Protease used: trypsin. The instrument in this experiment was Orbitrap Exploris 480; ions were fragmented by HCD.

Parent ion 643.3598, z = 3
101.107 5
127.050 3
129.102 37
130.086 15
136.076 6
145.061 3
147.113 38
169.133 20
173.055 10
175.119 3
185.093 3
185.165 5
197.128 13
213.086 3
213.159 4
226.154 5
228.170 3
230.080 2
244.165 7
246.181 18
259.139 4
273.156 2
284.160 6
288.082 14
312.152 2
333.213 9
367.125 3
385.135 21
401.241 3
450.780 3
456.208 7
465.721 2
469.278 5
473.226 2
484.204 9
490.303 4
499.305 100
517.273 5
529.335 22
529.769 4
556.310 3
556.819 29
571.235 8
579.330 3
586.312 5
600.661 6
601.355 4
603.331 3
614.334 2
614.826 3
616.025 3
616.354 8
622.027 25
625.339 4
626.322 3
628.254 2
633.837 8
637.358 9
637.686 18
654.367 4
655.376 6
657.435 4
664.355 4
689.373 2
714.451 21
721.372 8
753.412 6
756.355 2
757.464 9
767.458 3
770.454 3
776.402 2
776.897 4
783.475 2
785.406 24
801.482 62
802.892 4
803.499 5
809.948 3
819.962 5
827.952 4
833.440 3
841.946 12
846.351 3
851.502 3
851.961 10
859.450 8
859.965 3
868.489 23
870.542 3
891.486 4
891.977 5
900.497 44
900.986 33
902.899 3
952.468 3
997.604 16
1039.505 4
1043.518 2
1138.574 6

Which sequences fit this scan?
KPGM[Oxidation]TREELIGVNAGIVK (99%)

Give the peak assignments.
900.497  y17^2
147.113  y1
129.102  y1-H2O
622.027  precursor-CH4SO^3
785.406  b15^2
868.489  y17-CH4SO^2
246.181  y2
637.686  precursor-NH3^3
130.086  y1-NH3
841.946  b16^2
851.961  y16^2
757.464  y8
637.358  precursor-H2O^3
721.372  b13^2
244.165  y5^2
600.661  y17^3
819.962  y16-CH4SO^2
891.977  y17-NH3^2
586.312  b10^2
101.107  a1
226.154  b2
776.897  b15-NH3^2
891.486  b17^2
664.355  b12^2
529.769  b9^2
614.826  b11^2
833.440  b16-NH3^2
870.542  y9
228.170  y2-H2O
776.402  b15-H2O^2
473.226  b8^2